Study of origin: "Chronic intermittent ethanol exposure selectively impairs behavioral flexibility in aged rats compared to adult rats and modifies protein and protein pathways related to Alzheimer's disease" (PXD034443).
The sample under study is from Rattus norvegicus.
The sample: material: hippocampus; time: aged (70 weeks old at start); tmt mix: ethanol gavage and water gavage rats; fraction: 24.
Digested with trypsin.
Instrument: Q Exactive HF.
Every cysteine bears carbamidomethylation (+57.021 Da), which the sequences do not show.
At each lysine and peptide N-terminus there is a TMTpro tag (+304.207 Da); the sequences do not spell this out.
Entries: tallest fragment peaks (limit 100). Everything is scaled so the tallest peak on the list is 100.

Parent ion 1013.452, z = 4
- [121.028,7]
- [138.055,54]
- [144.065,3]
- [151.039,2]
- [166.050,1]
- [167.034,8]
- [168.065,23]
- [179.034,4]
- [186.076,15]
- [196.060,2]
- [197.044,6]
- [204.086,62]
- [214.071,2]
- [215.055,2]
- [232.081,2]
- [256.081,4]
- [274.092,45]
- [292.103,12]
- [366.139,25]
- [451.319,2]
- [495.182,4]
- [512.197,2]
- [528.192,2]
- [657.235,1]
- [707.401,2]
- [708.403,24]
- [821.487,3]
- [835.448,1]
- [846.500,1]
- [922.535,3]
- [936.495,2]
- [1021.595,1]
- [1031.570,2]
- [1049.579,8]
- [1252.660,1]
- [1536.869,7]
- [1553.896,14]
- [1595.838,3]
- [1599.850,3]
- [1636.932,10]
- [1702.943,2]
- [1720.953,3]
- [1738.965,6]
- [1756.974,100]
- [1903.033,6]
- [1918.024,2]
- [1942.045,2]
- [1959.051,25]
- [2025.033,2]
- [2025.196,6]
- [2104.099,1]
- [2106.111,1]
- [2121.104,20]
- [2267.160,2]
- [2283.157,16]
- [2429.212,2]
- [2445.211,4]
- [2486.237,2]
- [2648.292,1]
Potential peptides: {"GGNVTLPCK carrying about 2497 Da of N-glycan of unsettled composition": 0.90}
Precursor neutral mass: 4049.779 Da
Fragment assignments: 451.319 [y1], 708.403 [y3], 821.487 [y4], 922.535 [y5], 1021.595 [y6], 846.500 [b6], 138.055 [HexNAc fragment], 144.065 [HexNAc fragment], 168.065 [HexNAc-2H2O], 186.076 [HexNAc-H2O], 204.086 [HexNAc], 366.139 [HexHexNAc], 512.197 [HexHexNAcFuc], 528.192 [Hex2HexNAc], 1553.896 [Y0], 1756.974 [Y1], 1903.033 [Y1+Fuc], 2106.111 [Y2+Fuc]